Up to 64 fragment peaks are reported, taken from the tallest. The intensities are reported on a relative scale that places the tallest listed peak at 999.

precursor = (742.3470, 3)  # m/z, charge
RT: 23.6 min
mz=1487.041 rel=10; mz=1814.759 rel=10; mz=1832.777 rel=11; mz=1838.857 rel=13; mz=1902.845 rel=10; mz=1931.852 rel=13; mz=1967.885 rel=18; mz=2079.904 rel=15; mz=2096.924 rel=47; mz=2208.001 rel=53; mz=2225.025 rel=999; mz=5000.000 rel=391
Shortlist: {"KEEEEDEESSRPTAQSVFK": 0.90}
Modified residues: none | Calculated mass: 2224.0131 Da | Error: +2.7 ppm | Bonds covered: 5 of 18 | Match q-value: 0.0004 | Observed mass: 2224.019 Da
Fragment ions:
1814.76,b16-H2O
1832.78,b16
1838.86,y16
1931.85,b17
1967.89,y17
2079.90,y18-NH3
2096.92,y18
2225.03,precursor

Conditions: The sample is from Adineta vaga. Experimental condition: material: whole animal soluble protein extract. enzyme=trypsin. Recorded on timsTOF Pro.